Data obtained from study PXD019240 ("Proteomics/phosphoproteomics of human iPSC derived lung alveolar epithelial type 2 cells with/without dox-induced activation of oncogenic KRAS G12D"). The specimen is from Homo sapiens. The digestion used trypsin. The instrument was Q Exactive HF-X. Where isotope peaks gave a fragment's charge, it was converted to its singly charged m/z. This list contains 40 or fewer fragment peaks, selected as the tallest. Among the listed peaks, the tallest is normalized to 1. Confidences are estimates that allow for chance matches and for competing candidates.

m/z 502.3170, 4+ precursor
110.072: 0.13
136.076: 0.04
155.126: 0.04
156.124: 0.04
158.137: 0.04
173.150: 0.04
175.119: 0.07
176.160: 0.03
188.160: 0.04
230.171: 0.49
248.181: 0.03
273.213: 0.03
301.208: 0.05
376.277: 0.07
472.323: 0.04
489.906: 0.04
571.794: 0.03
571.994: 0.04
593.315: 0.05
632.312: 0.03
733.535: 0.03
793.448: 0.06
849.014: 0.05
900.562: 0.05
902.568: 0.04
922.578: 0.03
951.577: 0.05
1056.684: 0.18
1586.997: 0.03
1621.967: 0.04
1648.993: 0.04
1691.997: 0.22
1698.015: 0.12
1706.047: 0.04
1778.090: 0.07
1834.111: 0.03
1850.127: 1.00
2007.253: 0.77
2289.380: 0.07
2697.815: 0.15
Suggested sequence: [TMT6plex]-AYEK[TMT6plex]PPEK[TMT6plex]K[TMT6plex], probability 0.90
Elemental formula: C82[13C]16H160N16[15N]4O23
Theoretical neutral mass: 2005.2383 Da
Matched intensity: 22%
Backbone bonds with an ion: 5 of 8
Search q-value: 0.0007
Source protein: Interleukin enhancer-binding factor 2 (ILF2, Q12905)
Organism: Homo sapiens
Order taken from the database: Y2-E3, P5-E7
Peak annotations: 136.076 (immonium Y), 230.171 (whole tag), 273.213 (a1+), 301.208 (b1+), 376.277 (y1+), 593.315 (b3+), 733.535 (y2+), 1056.684 (y5+), 1706.047 (y8+)